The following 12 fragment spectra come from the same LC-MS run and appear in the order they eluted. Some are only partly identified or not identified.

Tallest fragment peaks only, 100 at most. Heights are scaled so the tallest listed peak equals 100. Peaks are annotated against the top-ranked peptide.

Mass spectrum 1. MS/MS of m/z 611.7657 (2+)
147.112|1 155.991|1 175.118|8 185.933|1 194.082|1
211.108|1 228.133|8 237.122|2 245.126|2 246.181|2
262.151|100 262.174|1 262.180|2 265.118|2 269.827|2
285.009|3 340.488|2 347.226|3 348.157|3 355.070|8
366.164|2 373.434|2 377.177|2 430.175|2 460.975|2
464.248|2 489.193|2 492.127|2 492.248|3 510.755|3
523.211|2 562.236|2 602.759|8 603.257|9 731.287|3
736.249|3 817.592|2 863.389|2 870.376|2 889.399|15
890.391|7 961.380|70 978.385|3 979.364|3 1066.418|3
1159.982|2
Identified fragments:
175.118	y1 +R
262.151	y2 +S
377.177	y3 +D
731.287	y6 +GHC(+57.02)
562.236	y9++ +QIE(+21.98)
228.133	b2 +VQ
492.248	b4 +IE(+21.98)
961.380	b8
245.126	y2-NH3
978.385	y8-NH3
489.193	y8-H2O++
211.108	b2-NH3
464.248	a4
602.759	parent-H2O++
603.257	parent-NH3++
237.122	int IE(+21.98)-CO
265.118	int IE(+21.98)
Likeliest peptide: VQIEGHC(+57.02)DSR with a sodium ion in place of a proton (+21.982 Da); the site is not settled
Est. probability: 0.90

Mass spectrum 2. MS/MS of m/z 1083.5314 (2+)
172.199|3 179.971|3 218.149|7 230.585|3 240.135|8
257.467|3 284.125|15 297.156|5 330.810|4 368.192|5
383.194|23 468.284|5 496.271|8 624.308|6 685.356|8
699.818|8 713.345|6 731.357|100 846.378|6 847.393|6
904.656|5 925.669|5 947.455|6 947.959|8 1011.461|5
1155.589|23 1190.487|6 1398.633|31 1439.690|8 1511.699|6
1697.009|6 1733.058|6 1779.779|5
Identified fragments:
218.149	y2 +AK
731.357	y7
846.378	y8 +D
1155.589	y11 +PLV
297.156	b4
368.192	b5 +A
624.308	b9
1011.461	b14
713.345	y7-H2O
240.135	int AAP
Likeliest peptide: GAAPAAGGAAAGGMPLVDPN(+0.98)DSVAK
Est. probability: 0.80
Lower-ranked matches: another sequence or form (0.20)

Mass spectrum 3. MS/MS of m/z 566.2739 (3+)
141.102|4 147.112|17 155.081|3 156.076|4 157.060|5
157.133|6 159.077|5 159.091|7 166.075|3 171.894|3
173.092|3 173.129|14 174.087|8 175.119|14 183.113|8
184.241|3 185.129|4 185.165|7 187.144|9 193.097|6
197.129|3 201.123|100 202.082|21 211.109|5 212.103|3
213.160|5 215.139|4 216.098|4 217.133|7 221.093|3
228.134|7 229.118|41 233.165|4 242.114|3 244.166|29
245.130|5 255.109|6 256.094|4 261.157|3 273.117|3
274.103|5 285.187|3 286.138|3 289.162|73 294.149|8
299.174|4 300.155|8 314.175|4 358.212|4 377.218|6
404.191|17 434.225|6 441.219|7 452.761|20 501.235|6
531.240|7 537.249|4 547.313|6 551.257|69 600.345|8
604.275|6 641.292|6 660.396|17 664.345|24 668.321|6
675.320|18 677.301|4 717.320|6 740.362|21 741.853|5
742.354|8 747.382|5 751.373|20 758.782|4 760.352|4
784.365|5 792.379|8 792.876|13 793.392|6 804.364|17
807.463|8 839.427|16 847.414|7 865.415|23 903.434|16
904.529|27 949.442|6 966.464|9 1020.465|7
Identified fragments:
175.119	y1 +R
289.162	y2 +N
404.191	y3 +D
551.257	y4 +F
664.345	y5 +L
751.373	y6 +S
865.415	y7 +N
966.464	y8 +T
202.082	b2 +NS
273.117	b3 +A
501.235	b5 +DL
847.414	y7-H2O
949.442	y8-NH3
255.109	b3-H2O
256.094	b3-NH3
641.292	b7-H2O
174.087	a2
274.103	int SAD
300.155	int ADL
Likeliest peptide: NSADLASATNSLFDNR picked at isotope +1
Est. probability: 0.90

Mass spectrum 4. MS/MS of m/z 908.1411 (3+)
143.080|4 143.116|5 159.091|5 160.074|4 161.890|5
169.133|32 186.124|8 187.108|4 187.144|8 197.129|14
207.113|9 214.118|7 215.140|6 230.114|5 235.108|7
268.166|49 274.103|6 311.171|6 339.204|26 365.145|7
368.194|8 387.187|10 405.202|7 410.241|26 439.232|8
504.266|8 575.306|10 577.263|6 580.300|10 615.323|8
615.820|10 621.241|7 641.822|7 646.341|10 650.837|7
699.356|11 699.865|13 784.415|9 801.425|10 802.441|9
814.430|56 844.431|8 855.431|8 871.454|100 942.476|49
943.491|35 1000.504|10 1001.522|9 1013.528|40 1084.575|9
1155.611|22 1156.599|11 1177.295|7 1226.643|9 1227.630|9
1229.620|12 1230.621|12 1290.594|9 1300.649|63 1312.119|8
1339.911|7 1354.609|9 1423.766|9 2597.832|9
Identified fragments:
405.202	y3 +EEK
504.266	y4 +V
575.306	y5 +A
646.341	y6 +A
814.430	y8 +PA
871.454	y9 +G
942.476	y10 +A
1013.528	y11 +A
1084.575	y12 +A
1155.611	y13 +A
1226.643	y14 +A
215.140	b2 +TL
844.431	b6
1000.504	b8 +GV
1229.620	b11 +SAA
615.323	b11++
1300.649	b12 +A
650.837	b12++
699.356	b13++ +P
784.415	b15++ +VA
855.431	b17++ +AA
387.187	y3-H2O
197.129	b2-H2O
641.822	b12-H2O++
187.144	a2
143.080	int AA
187.108	int VS
214.118	int AAA
230.114	int SAA
268.166	int APV
311.171	int AAAP
339.204	int AAPV
410.241	int PVAAA
159.091	immonium W
615.820	b11++ iso1
1230.621	b11 iso1
Likeliest peptide: TLEEK(+57.02)WGVSAAAPVAAAAAGPAAAVEEK
Est. probability: 0.70
Lower-ranked matches: another sequence or form (0.30)

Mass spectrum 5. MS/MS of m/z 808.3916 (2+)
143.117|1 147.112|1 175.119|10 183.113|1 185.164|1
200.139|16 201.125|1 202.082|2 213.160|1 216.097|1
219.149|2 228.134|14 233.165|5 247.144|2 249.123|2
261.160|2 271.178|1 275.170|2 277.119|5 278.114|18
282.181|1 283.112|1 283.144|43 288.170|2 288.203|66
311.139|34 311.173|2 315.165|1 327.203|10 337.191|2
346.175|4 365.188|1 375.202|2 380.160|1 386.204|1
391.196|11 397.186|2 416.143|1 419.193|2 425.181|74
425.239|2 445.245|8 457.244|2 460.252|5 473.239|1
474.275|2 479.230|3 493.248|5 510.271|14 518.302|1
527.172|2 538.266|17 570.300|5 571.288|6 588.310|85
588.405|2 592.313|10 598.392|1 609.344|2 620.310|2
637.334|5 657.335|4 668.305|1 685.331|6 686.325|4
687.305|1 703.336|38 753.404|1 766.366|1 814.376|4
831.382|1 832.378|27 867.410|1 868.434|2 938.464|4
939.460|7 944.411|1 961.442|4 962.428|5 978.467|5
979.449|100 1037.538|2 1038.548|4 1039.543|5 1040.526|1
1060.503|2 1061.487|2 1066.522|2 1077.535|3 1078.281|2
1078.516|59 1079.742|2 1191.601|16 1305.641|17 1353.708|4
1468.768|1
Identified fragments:
175.119	y1 +R
288.203	y2 +L
460.252	y4 +GD
588.310	y5 +Q
703.336	y6 +N(+0.98)
832.378	y7 +E
979.449	y8 +F
1078.516	y9 +V
1191.601	y10 +L
1305.641	y11 +N
311.139	b2 +FY
425.181	b3 +N
538.266	b4 +L
637.334	b5 +V
271.178	y2-NH3
386.204	y3-NH3
570.300	y5-H2O
571.288	y5-NH3
685.331	y6-H2O
814.376	y7-H2O
961.442	y8-H2O
962.428	y8-NH3
1060.503	y9-H2O
1061.487	y9-NH3
620.310	b5-NH3
283.144	a2
397.186	a3
510.271	a4
609.344	a5
185.164	int LV-CO
200.139	int NL-CO
213.160	int LV
219.149	int VF-CO
228.134	int NL
247.144	int VF
249.123	int FE-CO
277.119	int FE
278.114	int YN
327.203	int NLV
391.196	int YNL
416.143	int N(+0.98)QGD
474.275	int NLVF
Likeliest peptide: FYNLVFEN(+0.98)QGDLR
Est. probability: 0.99

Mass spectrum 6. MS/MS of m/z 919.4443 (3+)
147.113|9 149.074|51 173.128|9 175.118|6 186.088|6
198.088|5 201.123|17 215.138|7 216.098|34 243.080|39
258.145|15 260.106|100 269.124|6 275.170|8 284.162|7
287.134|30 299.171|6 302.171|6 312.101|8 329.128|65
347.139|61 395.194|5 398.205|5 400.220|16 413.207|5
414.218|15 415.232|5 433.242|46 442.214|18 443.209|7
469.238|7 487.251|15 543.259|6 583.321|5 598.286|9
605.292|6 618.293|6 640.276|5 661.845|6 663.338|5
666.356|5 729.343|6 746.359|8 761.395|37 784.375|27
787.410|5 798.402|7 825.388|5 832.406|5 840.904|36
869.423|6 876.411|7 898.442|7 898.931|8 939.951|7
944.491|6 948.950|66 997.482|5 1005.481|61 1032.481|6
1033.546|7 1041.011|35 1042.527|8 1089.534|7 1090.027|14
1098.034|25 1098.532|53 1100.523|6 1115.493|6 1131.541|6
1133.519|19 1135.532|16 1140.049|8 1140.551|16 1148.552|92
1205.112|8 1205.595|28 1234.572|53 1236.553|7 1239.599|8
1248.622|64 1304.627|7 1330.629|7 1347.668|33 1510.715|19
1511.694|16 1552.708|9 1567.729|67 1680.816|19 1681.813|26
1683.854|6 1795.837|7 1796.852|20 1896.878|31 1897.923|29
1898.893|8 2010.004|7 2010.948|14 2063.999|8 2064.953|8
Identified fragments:
147.113	y1 +K
275.170	y2 +Q
433.242	y4 +GT
605.292	y6 +GD
761.395	y7 +R
876.411	y8 +D
1133.519	y10 +QE
1234.572	y11 +T
1347.668	y12 +L
1510.715	y13 +Y
1567.729	y14 +G
784.375	y14++
1680.816	y15 +L
840.904	y15++
1795.837	y16 +D
898.442	y16++
1896.878	y17 +T
948.950	y17++
2010.004	y18 +L
1005.481	y18++
1041.011	y19++ +A
1098.034	y20++ +N
1148.552	y21++ +T
1205.112	y22++ +I
1248.622	y23++ +S
260.106	b2 +MQ
347.139	b3 +S
746.359	b7
258.145	y2-NH3
415.232	y4-H2O
1115.493	y10-H2O
1330.629	y12-NH3
832.406	y15-NH3++
939.951	y17-H2O++
2063.999	y19-NH3
1032.481	y19-NH3++
1089.534	y20-NH3++
1140.049	y21-NH3++
1239.599	y23-H2O++
243.080	b2-NH3
329.128	b3-H2O
442.214	b4-H2O
543.259	b5-H2O
173.128	int SI-CO
186.088	int NA
198.088	int QS-H2O
201.123	int SI
215.138	int IT
216.098	int QS
269.124	int TNA-H2O
284.162	int SIT-H2O
287.134	int TNA
299.171	int NAL
302.171	int SIT
400.220	int ITNA
1090.027	y20-NH3++ iso1
1098.532	y20++ iso1
1140.551	y21-NH3++ iso1
1681.813	y15 iso1
1796.852	y16 iso1
Likeliest peptide: MQSITNALTDLGYLTQEDRGDGTQK picked at isotope +1
Est. probability: 0.99

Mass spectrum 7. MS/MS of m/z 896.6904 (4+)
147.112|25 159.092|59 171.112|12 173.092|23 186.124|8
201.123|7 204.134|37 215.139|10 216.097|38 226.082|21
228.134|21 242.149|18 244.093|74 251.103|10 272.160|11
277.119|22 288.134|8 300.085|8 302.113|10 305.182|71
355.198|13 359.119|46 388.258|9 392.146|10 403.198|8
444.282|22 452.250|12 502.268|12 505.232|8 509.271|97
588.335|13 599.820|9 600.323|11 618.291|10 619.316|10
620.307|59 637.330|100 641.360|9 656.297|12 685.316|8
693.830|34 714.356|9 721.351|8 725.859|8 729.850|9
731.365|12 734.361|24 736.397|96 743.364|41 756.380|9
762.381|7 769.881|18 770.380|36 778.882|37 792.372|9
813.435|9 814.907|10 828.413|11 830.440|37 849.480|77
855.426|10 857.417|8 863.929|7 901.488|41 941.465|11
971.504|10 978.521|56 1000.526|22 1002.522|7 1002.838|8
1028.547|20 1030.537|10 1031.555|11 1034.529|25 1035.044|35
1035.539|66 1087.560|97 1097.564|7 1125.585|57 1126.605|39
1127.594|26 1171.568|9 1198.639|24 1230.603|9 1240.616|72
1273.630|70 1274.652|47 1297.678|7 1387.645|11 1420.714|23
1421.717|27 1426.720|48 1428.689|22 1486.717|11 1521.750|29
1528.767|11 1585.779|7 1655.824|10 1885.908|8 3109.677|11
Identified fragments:
147.112	y1 +K
204.134	y2 +G
305.182	y3 +T
452.250	y4 +F
509.271	y5 +G
637.330	y6 +Q
736.397	y7 +V
849.480	y8 +L
978.521	y9 +E
1125.585	y10 +F
1240.616	y11 +D
244.093	b2 +NE
359.119	b3 +D
1387.645	b14
1885.908	b20
186.124	y2-H2O
619.316	y6-H2O
620.307	y6-NH3
226.082	b2-H2O
685.316	b14-H2O++
855.426	b18-H2O++
216.097	a2
171.112	int VA
173.092	int AT
201.123	int TV
228.134	int VQ
242.149	int AVA
277.119	int FE
288.134	int TW
302.113	int WD
355.198	int PTVG
392.146	int DFE
505.232	int DFEL
159.092	immonium W
Likeliest peptide: NEDPTVGTK(+58.01)ATSAGVAVAASNGTWDFELVQGFTGK
Est. probability: 0.25
Lower-ranked matches: another sequence or form (0.75)

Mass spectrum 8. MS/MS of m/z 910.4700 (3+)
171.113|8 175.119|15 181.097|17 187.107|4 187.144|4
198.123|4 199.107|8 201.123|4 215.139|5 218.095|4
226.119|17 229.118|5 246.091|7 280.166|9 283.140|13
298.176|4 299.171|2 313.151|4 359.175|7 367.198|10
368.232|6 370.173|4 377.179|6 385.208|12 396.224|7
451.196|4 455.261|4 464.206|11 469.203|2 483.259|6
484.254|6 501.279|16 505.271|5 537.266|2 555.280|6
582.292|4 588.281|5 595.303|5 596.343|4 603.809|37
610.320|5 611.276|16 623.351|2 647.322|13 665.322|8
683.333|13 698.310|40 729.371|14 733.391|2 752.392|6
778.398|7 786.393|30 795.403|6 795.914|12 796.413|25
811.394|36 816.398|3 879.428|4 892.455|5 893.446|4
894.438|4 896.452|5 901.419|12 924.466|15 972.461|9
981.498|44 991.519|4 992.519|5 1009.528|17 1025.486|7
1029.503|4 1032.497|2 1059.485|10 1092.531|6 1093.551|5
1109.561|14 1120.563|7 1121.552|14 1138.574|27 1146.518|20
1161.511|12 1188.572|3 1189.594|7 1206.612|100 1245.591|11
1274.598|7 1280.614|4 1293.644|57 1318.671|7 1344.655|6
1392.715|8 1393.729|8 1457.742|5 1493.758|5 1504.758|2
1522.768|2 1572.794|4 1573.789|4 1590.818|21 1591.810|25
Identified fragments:
175.119	y1 +R
377.179	y3 +SD
464.206	y4 +S
611.276	y5 +F
698.310	y6 +S
811.394	y7 +L
924.466	y8 +L
981.498	y9 +G
1109.561	y10 +Q
1206.612	y11 +P
603.809	y11++
1293.644	y12 +S
647.322	y12++
1392.715	y13 +V
1493.758	y14 +T
1590.818	y15 +P
795.914	y15++
215.139	b2 +IT
555.280	b6
683.333	b8 +GA
796.413	b9 +L
1009.528	b11 +NV
1138.574	b12 +E
1522.768	b16
1092.531	y10-NH3
1189.594	y11-NH3
595.303	y11-NH3++
1572.794	y15-H2O
1573.789	y15-NH3
537.266	b6-H2O
665.322	b8-H2O
778.398	b9-H2O
892.455	b10-H2O
893.446	b10-NH3
991.519	b11-H2O
992.519	b11-NH3
1120.563	b12-H2O
1121.552	b12-NH3
1318.671	b14-H2O
1504.758	b16-H2O
187.144	a2
171.113	int GL
181.097	int PT-H2O
187.107	int VS
198.123	int PQ-CO
199.107	int PT
201.123	int TV
226.119	int PQ
229.118	int VE
280.166	int PTV-H2O
283.140	int PQG
298.176	int PTV
299.171	int ALN
313.151	int SPQ
370.173	int SPQG
385.208	int PTVS
396.224	int PQGL
596.343	int PQGLLS
610.320	int PTVSPQ
1393.729	y13 iso1
1591.810	y15 iso1
Likeliest peptide: ITN(+0.98)GPAGALNVEPTVSPQGLLSFSSDR picked at isotope +1
Est. probability: 0.90

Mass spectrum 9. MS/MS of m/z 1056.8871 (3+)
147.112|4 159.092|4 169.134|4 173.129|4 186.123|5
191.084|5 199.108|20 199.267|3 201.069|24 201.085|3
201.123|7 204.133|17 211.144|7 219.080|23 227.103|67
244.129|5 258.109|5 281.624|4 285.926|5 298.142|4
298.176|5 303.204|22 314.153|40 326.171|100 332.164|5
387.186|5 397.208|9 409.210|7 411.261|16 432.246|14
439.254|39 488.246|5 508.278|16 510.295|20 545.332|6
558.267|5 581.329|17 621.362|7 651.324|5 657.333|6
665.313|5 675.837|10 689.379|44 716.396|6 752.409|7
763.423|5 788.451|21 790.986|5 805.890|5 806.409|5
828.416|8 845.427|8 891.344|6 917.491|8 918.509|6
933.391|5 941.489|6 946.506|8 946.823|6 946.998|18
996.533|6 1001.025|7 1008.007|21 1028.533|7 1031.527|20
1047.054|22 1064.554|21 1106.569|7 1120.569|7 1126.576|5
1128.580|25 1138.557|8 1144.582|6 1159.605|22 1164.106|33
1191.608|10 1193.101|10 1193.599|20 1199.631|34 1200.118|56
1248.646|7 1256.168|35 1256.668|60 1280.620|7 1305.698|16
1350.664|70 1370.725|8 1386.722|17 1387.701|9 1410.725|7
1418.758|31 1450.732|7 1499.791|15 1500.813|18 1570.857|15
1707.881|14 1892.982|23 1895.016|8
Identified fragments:
147.112	y1 +K
204.133	y2 +G
303.204	y3 +V
432.246	y4 +E
545.332	y5 +L
689.379	y7 +GS
788.451	y8 +V
917.491	y9 +E
1031.527	y10 +N
1159.605	y11 +Q
1386.722	y13 +NL
1499.791	y14 +L
1570.857	y15 +A
1707.881	y16 +H
1892.982	y19 +GGA
946.998	y19++
996.533	y20++ +V
1047.054	y21++ +T
1128.580	y22++ +Y
1164.106	y23++ +A
1199.631	y24++ +A
1256.168	y25++ +I
1305.698	y26++ +V
1418.758	y28++ +PE
219.080	b2 +MS
332.164	b3 +L
558.267	b5 +PE
657.333	b6 +V
186.123	y2-H2O
201.069	b2-H2O
314.153	b3-H2O
752.409	b7-H2O
191.084	a2
173.129	int SL-CO
199.108	int PE-CO
201.123	int SL
211.144	int LP
227.103	int PE
244.129	int VGS
298.176	int SLP
326.171	int PEV
387.186	int GSLE
439.254	int LPEV
510.295	int PEVIA
581.329	int PEVIAA
1256.668	y25++ iso1
Likeliest peptide: MSLPEVIAAYTVGGAHALNLQNEVGSLEVGK picked at isotope +1
Est. probability: 0.99

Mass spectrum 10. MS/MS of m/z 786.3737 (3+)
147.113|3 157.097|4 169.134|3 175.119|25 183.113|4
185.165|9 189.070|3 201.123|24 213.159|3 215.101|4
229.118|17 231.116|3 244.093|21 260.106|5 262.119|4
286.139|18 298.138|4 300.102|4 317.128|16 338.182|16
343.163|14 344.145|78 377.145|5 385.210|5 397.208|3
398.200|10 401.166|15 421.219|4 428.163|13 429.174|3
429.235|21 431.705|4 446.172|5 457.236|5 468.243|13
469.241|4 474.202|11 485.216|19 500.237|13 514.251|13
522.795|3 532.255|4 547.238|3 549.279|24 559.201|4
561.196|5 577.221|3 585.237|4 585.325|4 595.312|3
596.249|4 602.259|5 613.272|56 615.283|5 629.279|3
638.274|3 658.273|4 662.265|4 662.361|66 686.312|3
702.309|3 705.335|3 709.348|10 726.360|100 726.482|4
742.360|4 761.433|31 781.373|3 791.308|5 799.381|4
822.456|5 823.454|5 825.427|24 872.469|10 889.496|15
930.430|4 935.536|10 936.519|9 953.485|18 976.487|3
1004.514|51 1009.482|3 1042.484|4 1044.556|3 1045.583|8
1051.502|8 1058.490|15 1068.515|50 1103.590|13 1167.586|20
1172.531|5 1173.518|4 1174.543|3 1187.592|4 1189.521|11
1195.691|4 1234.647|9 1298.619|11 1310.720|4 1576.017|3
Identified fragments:
175.119	y1 +R
338.182	y2 +Y
485.216	y3 +M(+15.99)
613.272	y4 +Q
726.360	y5 +I
825.427	y6 +V
953.485	y7 +Q
1068.515	y8 +D
1167.586	y9 +V
1298.619	y10 +M
229.118	b2 +LD
344.145	b3 +D
514.251	b5 +IG
742.360	b7 +VE
799.381	b8 +G
930.430	b9 +M
1058.490	b10 +Q
1189.521	b11 +M
421.219	y3-CH4SO
549.279	y4-CH4SO
596.249	y4-NH3
662.361	y5-CH4SO
761.433	y6-CH4SO
1004.514	y8-CH4SO
1103.590	y9-CH4SO
705.335	y11-NH3++
595.312	b6-H2O
781.373	b8-H2O
201.123	a2
157.097	int GV
185.165	int VI-CO
189.070	int GM
213.159	int VI
215.101	int VD
231.116	int MV
244.093	int DQ
260.106	int MQ
286.139	int DIG
317.128	int GMQ
343.163	int VDQ
385.210	int DIGV
401.166	int DDIG
446.172	int EGMQ
474.202	int QMVD
Likeliest peptide: LDDIGVEGMQMVDQVIQM(+15.99)YR picked at isotope +1
Est. probability: 0.99

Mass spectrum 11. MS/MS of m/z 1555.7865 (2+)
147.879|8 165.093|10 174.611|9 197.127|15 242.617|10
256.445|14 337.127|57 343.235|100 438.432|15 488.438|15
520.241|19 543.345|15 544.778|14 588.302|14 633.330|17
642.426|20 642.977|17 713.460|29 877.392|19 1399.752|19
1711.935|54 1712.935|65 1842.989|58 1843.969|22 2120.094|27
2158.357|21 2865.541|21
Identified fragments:
343.235	y3 +PVK
543.345	y5 +TV
642.426	y6 +V
713.460	y7 +A
1399.752	y13
1711.935	y17
1842.989	y18 +M
2120.094	y20 +NY
520.241	b5
633.330	b6 +I
877.392	b8 +ED
197.127	int VP
1712.935	y17 iso1
Likeliest peptide: LSDFGIEDINYMGVGVEDEVTLAVTVPVK picked at isotope +1
Est. probability: 0.90

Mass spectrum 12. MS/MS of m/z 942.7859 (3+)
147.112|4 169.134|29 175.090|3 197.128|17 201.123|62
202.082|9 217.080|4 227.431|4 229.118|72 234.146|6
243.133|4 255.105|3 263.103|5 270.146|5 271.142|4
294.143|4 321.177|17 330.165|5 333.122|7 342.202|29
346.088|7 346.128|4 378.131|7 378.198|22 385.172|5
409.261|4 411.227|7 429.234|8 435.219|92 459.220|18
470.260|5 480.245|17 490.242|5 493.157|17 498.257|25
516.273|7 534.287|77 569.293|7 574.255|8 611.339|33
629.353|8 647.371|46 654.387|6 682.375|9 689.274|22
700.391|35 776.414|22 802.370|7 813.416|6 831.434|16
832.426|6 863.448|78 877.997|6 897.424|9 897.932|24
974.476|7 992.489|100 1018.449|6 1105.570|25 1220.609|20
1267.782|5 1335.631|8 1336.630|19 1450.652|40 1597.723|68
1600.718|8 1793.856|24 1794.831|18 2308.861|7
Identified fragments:
147.112	y1 +K
234.146	y2 +S
321.177	y3 +S
378.198	y4 +G
435.219	y5 +G
534.287	y6 +V
647.371	y7 +I
776.414	y8 +E
863.448	y9 +S
992.489	y10 +E
1105.570	y11 +I
1220.609	y12 +D
1335.631	y13 +D
1450.652	y14 +D
1597.723	y15 +F
1793.856	y17 +PV
897.424	y17++
229.118	b2 +DL
342.202	b3 +I
429.234	b4 +S
516.273	b5 +S
629.353	b6 +L
700.391	b7 +A
831.434	b8 +M
974.476	y10-H2O
411.227	b4-H2O
498.257	b5-H2O
611.339	b6-H2O
682.375	b7-H2O
813.416	b8-H2O
201.123	a2
169.134	int PV-CO
197.128	int PV
202.082	int SN
217.080	int ES
243.133	int IE
263.103	int FD
330.165	int IES
333.122	int MSN
346.088	int DDD
378.131	int FDD
493.157	int FDDD
574.255	int PVFDD
689.274	int PVFDDD
897.932	y17++ iso1
1336.630	y13 iso1
Likeliest peptide: DLISSLAMSNPVFDDDIESEIVGGSSK picked at isotope +1
Est. probability: 0.98

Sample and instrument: The study tests whether the histone-fold protein Bd0055 is an abundant chromatin component in the predatory bacterium Bdellovibrio bacteriovorus. Label-free proteomics was done on whole cell extracts of attack-phase cells and on sucrose-gradient fractions (soluble top fraction versus nucleoid fraction) to measure protein abundance and nucleoid enrichment. This deposit holds whole cell extract runs and top-fraction runs, each in duplicate. Experimental condition: organism: Bdellovibrio bacteriovorus; material: cells; extract: whole cell extract; method: Q Exactive, HCD, 120 min gradient. Protein digestion was performed with trypsin. Fragmentation technique: HCD.